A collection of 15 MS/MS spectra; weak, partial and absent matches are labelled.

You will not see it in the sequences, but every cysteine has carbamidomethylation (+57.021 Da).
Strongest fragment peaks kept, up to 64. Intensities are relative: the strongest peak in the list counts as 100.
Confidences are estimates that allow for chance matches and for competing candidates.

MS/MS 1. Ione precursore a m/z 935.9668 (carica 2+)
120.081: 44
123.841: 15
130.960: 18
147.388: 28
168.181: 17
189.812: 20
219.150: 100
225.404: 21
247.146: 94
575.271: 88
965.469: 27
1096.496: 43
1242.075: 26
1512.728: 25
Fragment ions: 575.271 -> y5; 965.469 -> y8; 1096.496 -> y9; 247.146 -> b2; 219.150 -> a2; 120.081 -> immonium F
Proposed peptide: FVLSGGTLMIYNPDTDK - 90%
Bonds covered: 4 of 16; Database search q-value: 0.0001

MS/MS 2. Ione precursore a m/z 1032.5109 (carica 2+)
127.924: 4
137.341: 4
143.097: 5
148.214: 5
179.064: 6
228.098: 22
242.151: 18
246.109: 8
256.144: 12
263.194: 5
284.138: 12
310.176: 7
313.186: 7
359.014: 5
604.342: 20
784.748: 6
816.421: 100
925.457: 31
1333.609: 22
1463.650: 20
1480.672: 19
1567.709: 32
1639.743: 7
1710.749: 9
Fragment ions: 604.342 -> y5; 816.421 -> y7; 1333.609 -> y11; 1480.672 -> y12; 1567.709 -> y13; 242.151 -> b3; 1463.650 -> y12-NH3; 313.186 -> int GALA
Proposed peptide: IGALAASFCELDPDSQLTR - 90%
Bonds covered: 6 of 18; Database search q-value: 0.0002

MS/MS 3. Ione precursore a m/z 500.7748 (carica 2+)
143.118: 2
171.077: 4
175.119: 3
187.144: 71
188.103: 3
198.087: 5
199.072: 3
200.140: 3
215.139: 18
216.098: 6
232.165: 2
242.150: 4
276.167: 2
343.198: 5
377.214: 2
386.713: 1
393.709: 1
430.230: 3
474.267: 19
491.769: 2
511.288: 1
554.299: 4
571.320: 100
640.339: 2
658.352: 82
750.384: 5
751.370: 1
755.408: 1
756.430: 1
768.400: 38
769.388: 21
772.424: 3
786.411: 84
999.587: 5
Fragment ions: 175.119 -> y1; 276.167 -> y2; 377.214 -> y3; 474.267 -> y4; 571.320 -> y5; 658.352 -> y6; 786.411 -> y7; 393.709 -> y7++; 215.139 -> b2; 343.198 -> b3; 430.230 -> b4; 554.299 -> y5-NH3; 640.339 -> y6-H2O; 768.400 -> y7-H2O; 769.388 -> y7-NH3; 187.144 -> a2; 491.769 -> prec-H2O++; 188.103 -> int QS-CO; 198.087 -> int QS-H2O; 216.098 -> int QS; 242.150 -> int LQ
Proposed peptide: TLQSPPTTR - 99%
Bonds covered: 7 of 8; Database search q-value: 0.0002

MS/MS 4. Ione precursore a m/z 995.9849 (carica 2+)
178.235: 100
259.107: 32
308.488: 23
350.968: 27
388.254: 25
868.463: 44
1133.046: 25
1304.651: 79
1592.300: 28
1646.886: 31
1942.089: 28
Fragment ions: 388.254 -> y3; 1304.651 -> y11; 259.107 -> b3
Proposed peptide: SGNSPLMSEEDLTEILQK - 60%

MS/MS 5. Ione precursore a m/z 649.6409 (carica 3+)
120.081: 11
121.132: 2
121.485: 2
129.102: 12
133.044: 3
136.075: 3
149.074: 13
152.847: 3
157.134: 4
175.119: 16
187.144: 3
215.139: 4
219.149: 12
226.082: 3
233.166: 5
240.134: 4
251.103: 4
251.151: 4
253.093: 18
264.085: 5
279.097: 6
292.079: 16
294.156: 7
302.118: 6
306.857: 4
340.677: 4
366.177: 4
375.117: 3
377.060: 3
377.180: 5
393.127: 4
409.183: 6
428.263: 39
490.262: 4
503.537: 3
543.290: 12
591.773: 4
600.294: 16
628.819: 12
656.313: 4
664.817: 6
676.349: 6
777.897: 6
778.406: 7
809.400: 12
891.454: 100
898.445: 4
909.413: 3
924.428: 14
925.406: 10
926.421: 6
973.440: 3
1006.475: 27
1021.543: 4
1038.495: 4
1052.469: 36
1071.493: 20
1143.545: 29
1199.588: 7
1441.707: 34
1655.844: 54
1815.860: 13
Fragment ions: 175.119 -> y1; 428.263 -> y4; 543.290 -> y5; 340.677 -> y6++; 809.400 -> y7; 924.428 -> y8; 1071.493 -> y9; 1199.588 -> y10; 600.294 -> y10++; 664.817 -> y11++; 1441.707 -> y12; 777.897 -> y13++; 1655.844 -> y14; 1815.860 -> y15; 292.079 -> b2; 393.127 -> b3; 591.773 -> y10-NH3++; 656.313 -> y11-NH3++; 375.117 -> b3-H2O; 1006.475 -> b8-NH3; 264.085 -> a2; 187.144 -> int TL-CO; 215.139 -> int TL; 253.093 -> int HD; 120.081 -> immonium F; 133.044 -> immonium C(cam); 778.406 -> y13++ isotope
Proposed peptide: MCTLLEKFDEHDGPVR - 99%
Bonds covered: 13 of 15; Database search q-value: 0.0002

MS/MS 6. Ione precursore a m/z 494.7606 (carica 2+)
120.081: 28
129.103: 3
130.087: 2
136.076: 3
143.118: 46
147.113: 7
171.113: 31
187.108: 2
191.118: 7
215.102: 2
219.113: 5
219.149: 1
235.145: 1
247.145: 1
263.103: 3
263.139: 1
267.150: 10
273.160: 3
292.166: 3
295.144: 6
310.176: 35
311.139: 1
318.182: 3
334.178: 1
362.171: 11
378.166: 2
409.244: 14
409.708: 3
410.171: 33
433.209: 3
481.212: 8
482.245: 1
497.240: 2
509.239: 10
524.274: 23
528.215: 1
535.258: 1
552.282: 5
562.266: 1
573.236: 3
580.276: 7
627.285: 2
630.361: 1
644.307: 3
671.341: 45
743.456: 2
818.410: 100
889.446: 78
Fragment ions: 147.113 -> y1; 310.176 -> y2; 409.244 -> y3; 524.274 -> y4; 671.341 -> y5; 818.410 -> y6; 409.708 -> y6++; 889.446 -> y7; 171.113 -> b2; 318.182 -> b3; 580.276 -> b5; 129.103 -> y1-H2O; 130.087 -> y1-NH3; 292.166 -> y2-H2O; 562.266 -> b5-H2O; 143.118 -> a2; 552.282 -> a5; 187.108 -> int DV-CO; 191.118 -> int AF-CO; 215.102 -> int DV; 219.113 -> int AF; 235.145 -> int VY-CO; 263.103 -> int FD; 263.139 -> int VY; 267.150 -> int FF-CO; 295.144 -> int FF; 362.171 -> int FDV; 378.166 -> int DVY; 410.171 -> int FFD; 481.212 -> int AFFD; 509.239 -> int FFDV; 120.081 -> immonium F; 136.076 -> immonium Y
Proposed peptide: VAFFDVYK - 99%
Bonds covered: 7 of 7; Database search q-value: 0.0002

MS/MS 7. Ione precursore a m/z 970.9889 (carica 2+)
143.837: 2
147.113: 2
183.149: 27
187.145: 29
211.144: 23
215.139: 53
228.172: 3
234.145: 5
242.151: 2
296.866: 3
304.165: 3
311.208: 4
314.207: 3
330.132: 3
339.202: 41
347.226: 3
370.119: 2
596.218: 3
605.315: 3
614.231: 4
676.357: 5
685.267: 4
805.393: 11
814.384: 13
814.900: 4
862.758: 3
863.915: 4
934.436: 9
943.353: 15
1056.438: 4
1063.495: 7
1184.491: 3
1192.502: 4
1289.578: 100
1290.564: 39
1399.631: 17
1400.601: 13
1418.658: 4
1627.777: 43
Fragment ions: 147.113 -> y1; 234.145 -> y2; 347.226 -> y3; 605.315 -> y5; 676.357 -> y6; 805.393 -> y7; 934.436 -> y8; 1063.495 -> y9; 1192.502 -> y10; 1289.578 -> y11; 1627.777 -> y14; 814.384 -> y14++; 863.915 -> y15++; 215.139 -> b2; 314.207 -> b3; 1399.631 -> y12-H2O; 1400.601 -> y12-NH3; 187.145 -> a2; 183.149 -> int PI-CO; 211.144 -> int PI; 242.151 -> int IQ; 330.132 -> int EEA; 339.202 -> int PIQ; 614.231 -> int PEEEE; 685.267 -> int PEEEEA
Proposed peptide: TLVPIQPEEEEAEEISK - 99%
Bonds covered: 12 of 16; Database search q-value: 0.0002

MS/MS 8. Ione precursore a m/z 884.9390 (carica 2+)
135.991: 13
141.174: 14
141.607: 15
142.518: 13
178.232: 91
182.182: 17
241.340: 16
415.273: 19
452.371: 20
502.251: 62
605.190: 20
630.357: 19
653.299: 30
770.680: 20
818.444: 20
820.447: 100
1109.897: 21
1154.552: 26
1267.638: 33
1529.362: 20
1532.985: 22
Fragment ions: 630.357 -> y5; 1154.552 -> y11; 502.251 -> b5; 1267.638 -> b13
Proposed peptide: VDSTVLSAGGDHKPEEK - 90%
Bonds covered: 4 of 16; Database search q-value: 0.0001

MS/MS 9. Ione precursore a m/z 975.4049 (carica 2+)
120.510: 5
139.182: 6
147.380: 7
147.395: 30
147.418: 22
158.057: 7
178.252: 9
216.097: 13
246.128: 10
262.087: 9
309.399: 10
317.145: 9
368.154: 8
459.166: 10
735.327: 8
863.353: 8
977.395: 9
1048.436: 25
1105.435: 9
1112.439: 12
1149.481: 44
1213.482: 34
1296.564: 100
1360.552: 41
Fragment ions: 1112.439 -> y9; 1213.482 -> y10; 1360.552 -> y11; 216.097 -> b2; 317.145 -> b3; 863.353 -> y7-CH4SO; 977.395 -> y8-CH4SO; 1048.436 -> y9-CH4SO; 1149.481 -> y10-CH4SO; 459.166 -> b4-H2O
Proposed peptide: TNTCIFTANEDM(+15.99)ETMR - 55%; alternatively TNTCIFTANEDMETM(+15.99)R - 35%
Positional isomers that this scan does not fully resolve.

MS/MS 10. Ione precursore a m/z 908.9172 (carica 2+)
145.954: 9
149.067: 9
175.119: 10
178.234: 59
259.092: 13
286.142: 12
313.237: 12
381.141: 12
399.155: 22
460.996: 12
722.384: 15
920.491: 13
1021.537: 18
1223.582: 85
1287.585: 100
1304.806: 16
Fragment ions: 175.119 -> y1; 722.384 -> y6; 1287.585 -> y11; 259.092 -> b2; 1021.537 -> y9-CH4SO; 399.155 -> b4-H2O; 286.142 -> int GID
Proposed peptide: EETGIDSTFDSM(+15.99)VTLR - 90%
Bonds covered: 4 of 15; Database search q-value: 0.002

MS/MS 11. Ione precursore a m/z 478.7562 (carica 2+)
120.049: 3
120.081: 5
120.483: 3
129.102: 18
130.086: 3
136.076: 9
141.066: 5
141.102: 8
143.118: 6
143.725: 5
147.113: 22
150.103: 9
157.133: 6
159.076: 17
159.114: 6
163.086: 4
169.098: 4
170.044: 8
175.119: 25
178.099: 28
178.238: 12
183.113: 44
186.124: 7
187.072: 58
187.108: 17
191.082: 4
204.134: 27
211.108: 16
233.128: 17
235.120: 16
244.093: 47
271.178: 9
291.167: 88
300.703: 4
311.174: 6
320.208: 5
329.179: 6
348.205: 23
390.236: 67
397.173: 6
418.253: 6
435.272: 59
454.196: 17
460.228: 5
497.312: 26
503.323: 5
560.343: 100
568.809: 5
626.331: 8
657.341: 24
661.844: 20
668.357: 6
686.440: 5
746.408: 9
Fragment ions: 147.113 -> y1; 204.134 -> y2; 291.167 -> y3; 390.236 -> y4; 503.323 -> y5; 560.343 -> y6; 746.408 -> y8; 211.108 -> b2; 397.173 -> b4; 454.196 -> b5; 129.102 -> y1-H2O; 130.086 -> y1-NH3; 186.124 -> y2-H2O; 187.108 -> y2-NH3; 183.113 -> a2; 159.076 -> int GE-CO; 187.072 -> int GE; 244.093 -> int GEG
Proposed peptide: (-17.03)-QVGEGIVSGK - 99%
Bonds covered: 7 of 9; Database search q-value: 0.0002

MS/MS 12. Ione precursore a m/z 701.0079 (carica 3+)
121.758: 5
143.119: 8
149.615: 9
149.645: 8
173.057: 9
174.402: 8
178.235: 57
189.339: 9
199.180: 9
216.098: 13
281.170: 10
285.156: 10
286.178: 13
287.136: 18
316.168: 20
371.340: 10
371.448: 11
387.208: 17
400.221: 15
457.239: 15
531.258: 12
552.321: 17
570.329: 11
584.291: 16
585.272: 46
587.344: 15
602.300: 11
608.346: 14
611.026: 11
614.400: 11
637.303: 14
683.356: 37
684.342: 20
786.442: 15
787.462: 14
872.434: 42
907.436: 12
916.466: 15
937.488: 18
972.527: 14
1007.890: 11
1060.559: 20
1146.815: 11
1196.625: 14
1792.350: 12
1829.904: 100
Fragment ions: 614.400 -> y6; 786.442 -> y8; 972.527 -> y9; 1196.625 -> y11; 1829.904 -> y17; 173.057 -> b2
Proposed peptide: DGVSGVNFEHSWGDGVAVLR - 90%
Bonds covered: 6 of 19; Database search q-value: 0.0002

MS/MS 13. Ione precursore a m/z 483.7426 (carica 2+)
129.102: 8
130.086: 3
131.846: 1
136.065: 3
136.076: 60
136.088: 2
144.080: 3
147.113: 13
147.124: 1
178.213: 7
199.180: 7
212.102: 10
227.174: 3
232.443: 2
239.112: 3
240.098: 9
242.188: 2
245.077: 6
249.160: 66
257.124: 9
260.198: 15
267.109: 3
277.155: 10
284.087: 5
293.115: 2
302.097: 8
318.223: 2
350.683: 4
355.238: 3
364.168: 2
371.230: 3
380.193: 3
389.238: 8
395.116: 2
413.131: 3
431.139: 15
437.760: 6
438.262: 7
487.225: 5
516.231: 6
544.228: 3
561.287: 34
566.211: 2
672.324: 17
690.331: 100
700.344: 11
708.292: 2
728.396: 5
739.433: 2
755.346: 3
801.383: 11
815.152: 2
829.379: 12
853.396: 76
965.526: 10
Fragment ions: 147.113 -> y1; 260.198 -> y2; 389.238 -> y3; 561.287 -> y5; 690.331 -> y6; 853.396 -> y7; 277.155 -> b2; 129.102 -> y1-H2O; 130.086 -> y1-NH3; 242.188 -> y2-H2O; 371.230 -> y3-H2O; 672.324 -> y6-H2O; 249.160 -> a2; 245.077 -> int DE; 284.087 -> int EGD-H2O; 293.115 -> int YE; 302.097 -> int EGD; 431.139 -> int EGDE; 136.076 -> immonium Y
Proposed peptide: LYEGDEIK - 99%
Bonds covered: 6 of 7; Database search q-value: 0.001

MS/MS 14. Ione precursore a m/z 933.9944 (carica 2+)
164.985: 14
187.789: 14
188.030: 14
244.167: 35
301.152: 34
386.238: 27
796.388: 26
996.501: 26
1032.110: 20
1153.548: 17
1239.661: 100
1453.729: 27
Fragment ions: 244.167 -> y2; 1239.661 -> y12; 1453.729 -> y14; 301.152 -> b4
Proposed peptide: TAAGIVDPANGEIVVTDPK - 60%

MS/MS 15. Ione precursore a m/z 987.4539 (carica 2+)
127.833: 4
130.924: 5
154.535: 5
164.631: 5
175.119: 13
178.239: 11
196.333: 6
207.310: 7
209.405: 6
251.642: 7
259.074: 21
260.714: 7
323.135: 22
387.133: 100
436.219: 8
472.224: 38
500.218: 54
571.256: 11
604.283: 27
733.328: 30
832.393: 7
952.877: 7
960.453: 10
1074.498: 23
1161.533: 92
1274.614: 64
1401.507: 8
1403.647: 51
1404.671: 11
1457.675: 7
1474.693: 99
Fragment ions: 175.119 -> y1; 604.283 -> y4; 733.328 -> y5; 832.393 -> y6; 960.453 -> y7; 1074.498 -> y8; 1161.533 -> y9; 1274.614 -> y10; 1403.647 -> y11; 1474.693 -> y12; 259.074 -> b2; 387.133 -> b3; 500.218 -> b4; 571.256 -> b5; 1457.675 -> y12-NH3; 323.135 -> b3-CH4SO; 436.219 -> b4-CH4SO; 472.224 -> a4
Proposed peptide: (-17.03)-QM(+15.99)QIAELSNQVEHYER - 99%
Bonds covered: 12 of 15; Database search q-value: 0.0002

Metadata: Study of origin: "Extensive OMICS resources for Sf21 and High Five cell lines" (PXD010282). Species listed for the study: Spodoptera frugiperda and Trichoplusia ni. Proteins were subjected to digestion with trypsin. Multiply charged fragments may be listed at their singly charged m/z, since the data were charge-deconvoluted.